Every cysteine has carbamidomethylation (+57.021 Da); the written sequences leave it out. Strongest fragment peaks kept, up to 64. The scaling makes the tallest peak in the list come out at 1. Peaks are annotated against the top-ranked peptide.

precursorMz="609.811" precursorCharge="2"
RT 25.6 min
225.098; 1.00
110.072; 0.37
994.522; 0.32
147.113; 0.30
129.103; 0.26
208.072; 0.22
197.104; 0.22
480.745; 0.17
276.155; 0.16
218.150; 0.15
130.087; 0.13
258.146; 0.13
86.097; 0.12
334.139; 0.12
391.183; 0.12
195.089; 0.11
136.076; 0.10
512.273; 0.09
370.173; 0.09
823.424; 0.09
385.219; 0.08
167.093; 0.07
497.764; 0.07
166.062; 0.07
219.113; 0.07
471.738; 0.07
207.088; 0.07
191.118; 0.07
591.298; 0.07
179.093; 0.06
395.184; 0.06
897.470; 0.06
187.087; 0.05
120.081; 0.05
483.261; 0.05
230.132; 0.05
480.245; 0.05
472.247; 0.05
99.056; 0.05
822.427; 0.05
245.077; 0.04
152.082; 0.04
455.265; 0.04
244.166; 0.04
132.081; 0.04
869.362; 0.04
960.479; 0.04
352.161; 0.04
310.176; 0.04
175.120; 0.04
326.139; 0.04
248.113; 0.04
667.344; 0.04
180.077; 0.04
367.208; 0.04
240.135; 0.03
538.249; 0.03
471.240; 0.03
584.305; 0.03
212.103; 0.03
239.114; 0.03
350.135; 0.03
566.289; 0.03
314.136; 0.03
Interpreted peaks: y1 at 147.113, y2 at 310.176, y4 at 512.273, y9 at 897.470, y10 at 994.522, y10^2 at 497.764, y11^2 at 566.289, b2 at 225.098, y1-H2O at 129.103, y1-NH3 at 130.087, y8-NH3 at 823.424, b2-H2O at 207.088, a2 at 197.104, int. PGG at 212.103, int. PGGSA at 370.173, L/I immonium at 86.097, H immonium at 110.072, Y immonium at 136.076
ID: SHPGGSAITTYK
Match confidence: 99%
Modified residues: none; Theoretical neutral mass: 1217.6041 Da; Explained intensity: 54%; Bond coverage: 6 of 11; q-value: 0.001; From protein: Delta(5) fatty acid desaturase fat-4 (fat-4, G5EG11); Taxon: Caenorhabditis elegans; Measured neutral mass: 1217.607 Da

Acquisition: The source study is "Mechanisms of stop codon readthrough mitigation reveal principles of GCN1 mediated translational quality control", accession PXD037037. Species in the dataset: Caenorhabditis elegans and Homo sapiens. The digesting enzyme was trypsin. Setup: Q Exactive HF, HCD.